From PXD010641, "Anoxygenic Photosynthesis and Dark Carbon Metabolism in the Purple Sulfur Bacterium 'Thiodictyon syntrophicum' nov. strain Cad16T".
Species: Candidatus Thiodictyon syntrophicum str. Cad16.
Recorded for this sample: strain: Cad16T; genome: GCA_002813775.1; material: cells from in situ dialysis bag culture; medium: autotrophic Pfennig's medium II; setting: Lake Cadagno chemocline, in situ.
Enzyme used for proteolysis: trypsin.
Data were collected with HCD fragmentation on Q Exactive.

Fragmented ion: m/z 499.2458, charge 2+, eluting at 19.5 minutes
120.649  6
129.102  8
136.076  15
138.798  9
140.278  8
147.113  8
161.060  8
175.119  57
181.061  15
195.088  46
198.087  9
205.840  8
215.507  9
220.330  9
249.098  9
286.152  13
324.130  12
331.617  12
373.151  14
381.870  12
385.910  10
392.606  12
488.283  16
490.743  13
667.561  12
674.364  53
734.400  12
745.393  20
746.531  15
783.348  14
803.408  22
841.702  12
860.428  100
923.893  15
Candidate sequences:
  HGEWIAER (prob. 99%)
Modified residues: none; Elemental formula: C44H64N14O13; Calculated mass: 996.4777 Da; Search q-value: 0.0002; Measured neutral mass: 996.477 Da
Assignments: 175.119 y1 | 195.088 b2 | 286.152 y2-18 | 324.130 b3 | 373.151 internal GEW | 488.283 y4 | 674.364 y5 | 803.408 y6 | 860.428 y7